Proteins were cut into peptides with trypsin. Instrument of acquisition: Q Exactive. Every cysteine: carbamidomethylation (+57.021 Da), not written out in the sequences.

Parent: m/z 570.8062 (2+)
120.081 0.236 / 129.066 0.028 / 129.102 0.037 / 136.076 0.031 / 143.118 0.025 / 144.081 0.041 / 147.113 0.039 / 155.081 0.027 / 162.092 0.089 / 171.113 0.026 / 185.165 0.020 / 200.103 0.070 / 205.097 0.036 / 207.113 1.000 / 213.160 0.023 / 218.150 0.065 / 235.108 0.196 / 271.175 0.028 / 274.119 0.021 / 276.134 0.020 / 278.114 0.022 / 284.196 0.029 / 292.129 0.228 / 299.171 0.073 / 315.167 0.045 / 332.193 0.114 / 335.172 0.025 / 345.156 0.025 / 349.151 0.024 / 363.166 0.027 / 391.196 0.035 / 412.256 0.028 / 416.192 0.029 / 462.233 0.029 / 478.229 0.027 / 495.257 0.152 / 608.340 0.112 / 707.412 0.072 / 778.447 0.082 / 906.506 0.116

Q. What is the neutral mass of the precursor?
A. 1139.598 Da, found by subtracting 1.00728 from the m/z and multiplying the difference by 2.

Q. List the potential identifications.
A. {"SFGAAVIFNSK": 0.99}

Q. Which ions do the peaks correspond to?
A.
| m/z | ion |
|---|---|
| 147.113 | y(1) |
| 495.257 | y(4) |
| 608.340 | y(5) |
| 707.412 | y(6) |
| 778.447 | y(7) |
| 906.506 | y(9) |
| 235.108 | b(2) |
| 292.129 | b(3) |
| 363.166 | b(4) |
| 129.102 | y(1)-H2O |
| 478.229 | y(4)-NH3 |
| 274.119 | b(3)-H2O |
| 345.156 | b(4)-H2O |
| 416.192 | b(5)-H2O |
| 207.113 | a(2) |
| 335.172 | a(4) |
| 129.066 | int. GA |
| 143.118 | int. AV-CO |
| 171.113 | int. AV |
| 185.165 | int. VI-CO |
| 200.103 | int. GAA |
| 205.097 | int. FG |
| 213.160 | int. VI |
| 276.134 | int. FGA |
| 284.196 | int. AVI |
| 299.171 | int. GAAV |
| 349.151 | int. FNS |
| 462.233 | int. IFNS |
| 120.081 | immonium F |